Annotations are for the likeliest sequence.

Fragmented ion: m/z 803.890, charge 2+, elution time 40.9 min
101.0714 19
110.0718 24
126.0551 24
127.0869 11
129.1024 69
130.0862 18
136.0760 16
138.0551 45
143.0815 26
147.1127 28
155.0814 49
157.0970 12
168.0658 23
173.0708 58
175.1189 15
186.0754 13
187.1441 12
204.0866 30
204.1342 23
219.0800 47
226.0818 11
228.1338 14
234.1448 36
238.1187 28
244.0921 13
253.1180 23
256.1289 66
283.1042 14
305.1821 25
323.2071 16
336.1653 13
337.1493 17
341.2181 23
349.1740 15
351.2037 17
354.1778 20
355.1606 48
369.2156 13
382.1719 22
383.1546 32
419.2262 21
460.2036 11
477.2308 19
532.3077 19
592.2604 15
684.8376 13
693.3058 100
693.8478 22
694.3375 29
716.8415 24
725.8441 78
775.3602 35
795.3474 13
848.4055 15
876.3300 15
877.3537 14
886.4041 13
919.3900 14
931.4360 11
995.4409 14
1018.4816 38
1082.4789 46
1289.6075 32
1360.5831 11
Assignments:
m/z 147.1127: y1+ +K
m/z 204.1342: y2+ +G
m/z 305.1821: y3+ +T
m/z 419.2262: y4+ +N
m/z 532.3077: y5+ +L
m/z 848.4055: y8+ +NSD
m/z 995.4409: y9+ +M[+15.9949]
m/z 1082.4789: y10+ +S
m/z 725.8441: y14++
m/z 157.0970: b2+ +GV
m/z 130.0862: y1-NH3+
m/z 1018.4816: y10-CH4SO+
m/z 693.8478: y14-CH4SO++
m/z 716.8415: y14-H2O++
m/z 129.1024: a2+
m/z 238.1187: internal-PGT-H2O
m/z 256.1289: internal-PGT
m/z 369.2156: internal-PGTI
Proposed peptide: GVPGTISM[+15.9949]NSDLNTGK (prob. 0.99)
Cleavages seen: 9 of 15; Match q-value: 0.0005; Source protein: ENL/AF9-related, isoform B (ear, A0A0B4KG69); Residues: 176-191; Taxon: Drosophila melanogaster; Order taken from the database: G1-V2, P3-I6, N9-D11

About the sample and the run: Material from Drosophila melanogaster was analysed. Digestion: trypsin. These are HCD spectra acquired on Q Exactive.